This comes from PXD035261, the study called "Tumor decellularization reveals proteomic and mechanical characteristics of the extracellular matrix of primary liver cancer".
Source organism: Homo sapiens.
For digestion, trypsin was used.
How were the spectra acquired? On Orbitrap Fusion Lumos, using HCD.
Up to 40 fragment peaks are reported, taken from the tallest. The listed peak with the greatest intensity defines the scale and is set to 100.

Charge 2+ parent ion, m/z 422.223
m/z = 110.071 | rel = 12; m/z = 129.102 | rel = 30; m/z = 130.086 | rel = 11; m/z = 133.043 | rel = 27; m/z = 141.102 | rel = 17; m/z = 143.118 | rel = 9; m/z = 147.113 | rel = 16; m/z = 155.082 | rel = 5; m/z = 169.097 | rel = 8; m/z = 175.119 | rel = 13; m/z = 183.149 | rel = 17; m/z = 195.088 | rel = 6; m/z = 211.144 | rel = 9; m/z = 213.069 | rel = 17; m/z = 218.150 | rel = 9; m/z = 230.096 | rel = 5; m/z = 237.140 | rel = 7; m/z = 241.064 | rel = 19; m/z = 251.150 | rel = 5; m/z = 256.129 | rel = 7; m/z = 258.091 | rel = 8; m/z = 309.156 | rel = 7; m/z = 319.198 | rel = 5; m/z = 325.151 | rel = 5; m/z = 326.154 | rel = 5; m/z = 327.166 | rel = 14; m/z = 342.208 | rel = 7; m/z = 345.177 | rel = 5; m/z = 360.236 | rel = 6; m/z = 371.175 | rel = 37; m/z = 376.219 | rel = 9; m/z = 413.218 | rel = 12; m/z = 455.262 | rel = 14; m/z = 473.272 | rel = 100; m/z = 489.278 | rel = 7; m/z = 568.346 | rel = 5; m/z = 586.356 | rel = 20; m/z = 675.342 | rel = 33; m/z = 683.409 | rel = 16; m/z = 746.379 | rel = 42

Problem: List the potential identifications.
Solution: C(cam)PLPGTAK
Conf.: firm

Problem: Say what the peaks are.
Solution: 147.113: y1 +K; 218.150: y2 +A; 319.198: y3 +T; 376.219: y4 +G; 473.272: y5 +P; 237.140: y5(2+); 586.356: y6 +L; 683.409: y7 +P; 342.208: y7(2+); 258.091: b2 +C(cam)P; 371.175: b3 +L; 129.102: y1-H2O; 130.086: y1-NH3; 455.262: y5-H2O; 568.346: y6-H2O; 133.043: a1; 230.096: a2; 413.218: p-H2O(2+); 155.082: int PG; 183.149: int PL-CO; 211.144: int PL; 256.129: int PGT; 327.166: int PGTA

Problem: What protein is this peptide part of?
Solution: Isoform 3 of Latent-transforming growth factor beta-binding protein 1 (LTBP1, Q14766-3), residues 391 to 398.

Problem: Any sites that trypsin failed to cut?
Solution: Count: 0.

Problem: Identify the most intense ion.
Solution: m/z: 473.272 | Ion: y5 | Description: the last 5 residues (PGTAK), charge 1+